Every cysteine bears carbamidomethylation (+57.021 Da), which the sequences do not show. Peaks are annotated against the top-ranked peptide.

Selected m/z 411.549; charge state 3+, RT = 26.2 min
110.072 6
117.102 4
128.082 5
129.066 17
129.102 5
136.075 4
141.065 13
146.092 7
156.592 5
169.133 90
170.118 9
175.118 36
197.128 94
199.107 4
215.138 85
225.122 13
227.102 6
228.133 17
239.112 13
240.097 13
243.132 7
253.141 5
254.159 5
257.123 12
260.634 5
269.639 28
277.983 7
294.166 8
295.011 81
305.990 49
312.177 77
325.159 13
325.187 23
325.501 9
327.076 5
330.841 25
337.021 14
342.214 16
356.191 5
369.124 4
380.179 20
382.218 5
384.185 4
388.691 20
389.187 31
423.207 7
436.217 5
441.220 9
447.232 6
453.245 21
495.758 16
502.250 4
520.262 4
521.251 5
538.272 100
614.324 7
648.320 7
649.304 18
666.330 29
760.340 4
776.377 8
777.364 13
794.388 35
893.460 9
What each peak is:
m/z 175.12: y1 +R
m/z 312.18: y2 +H
m/z 156.59: y2^2
m/z 441.22: y3 +E
m/z 538.27: y4 +P
m/z 269.64: y4^2
m/z 666.33: y5 +Q
m/z 794.39: y6 +Q
m/z 893.46: y7 +V
m/z 447.23: y7^2
m/z 495.76: y8^2 +P
m/z 330.84: y8^3
m/z 243.13: b2 +EL
m/z 294.17: y2-H2O
m/z 423.21: y3-H2O
m/z 520.26: y4-H2O
m/z 260.63: y4-H2O^2
m/z 648.32: y5-H2O
m/z 649.30: y5-NH3
m/z 325.16: y5-NH3^2
m/z 776.38: y6-H2O
m/z 777.36: y6-NH3
m/z 388.69: y6-H2O^2
m/z 389.19: y6-NH3^2
m/z 225.12: b2-H2O
m/z 215.14: a2
m/z 169.13: int PV-CO
m/z 197.13: int PV
m/z 199.11: int PE-CO
m/z 227.10: int PE
m/z 228.13: int VQ
m/z 257.12: int QQ
m/z 325.19: int PVQ
m/z 356.19: int VQQ
m/z 453.25: int PVQQ
m/z 110.07: imm. H
Proposed sequence: ELPVQQPEHR (0.99)
Modified residues: none; Chemical formula: C53H85N17O17; Bonds covered: 8 of 9; Source protein: Protein delta homolog 1 (DLK1, P80370); Taxon: Homo sapiens; Precursor neutral mass: 1231.625 Da; Order not fixed by the main ion series: E1-L2

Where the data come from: The sample analysed here came from Homo sapiens. Tandem mass spectra were obtained by HCD.